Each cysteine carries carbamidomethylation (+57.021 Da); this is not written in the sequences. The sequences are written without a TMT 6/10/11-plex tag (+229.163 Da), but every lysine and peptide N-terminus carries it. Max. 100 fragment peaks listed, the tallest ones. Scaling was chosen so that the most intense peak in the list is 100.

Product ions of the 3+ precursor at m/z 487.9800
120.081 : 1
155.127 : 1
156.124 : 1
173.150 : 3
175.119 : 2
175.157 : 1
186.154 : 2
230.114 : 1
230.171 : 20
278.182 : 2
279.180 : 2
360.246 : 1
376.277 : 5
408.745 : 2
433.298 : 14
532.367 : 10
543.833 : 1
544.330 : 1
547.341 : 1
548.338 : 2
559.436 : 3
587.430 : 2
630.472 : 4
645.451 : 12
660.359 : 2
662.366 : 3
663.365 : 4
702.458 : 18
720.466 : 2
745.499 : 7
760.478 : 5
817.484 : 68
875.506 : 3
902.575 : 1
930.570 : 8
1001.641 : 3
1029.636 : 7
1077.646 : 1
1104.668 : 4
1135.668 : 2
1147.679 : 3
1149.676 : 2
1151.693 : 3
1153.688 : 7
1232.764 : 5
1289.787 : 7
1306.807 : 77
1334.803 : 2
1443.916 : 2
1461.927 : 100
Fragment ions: intact tag 230.17; y1 376.28; y2 433.30; y3 532.37; b6++ 543.83; b6++ 13C 544.33; a1 559.44; b1 587.43; y4 645.45; b2 702.46; y5 760.48; b3 817.48; y6 875.51; a4 902.58; b4 930.57; a5 1001.64; b5 1029.64; parent 1461.93
Likeliest peptide: KDDIVGK
ID confidence: 99%
PTMs: only the fixed ones
Elemental formula: C57[13C]12H119N12[15N]3O18
Monoisotopic mass: 1460.9171 Da
Error: +0.7 ppm
Share of listed intensity explained: 64%
Backbone bonds with an ion: 6 of 6
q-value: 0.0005
Protein's organism: Cupriavidus necator
Order not shown by the fragments: none

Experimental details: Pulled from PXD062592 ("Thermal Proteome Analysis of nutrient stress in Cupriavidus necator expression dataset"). Species sampled: Cupriavidus necator H16. Experimental condition: strain: H16; material: cells. Digestion protease: trypsin. The data come from Q Exactive. Fragments with a clear isotope pattern were recalculated as singly charged ions.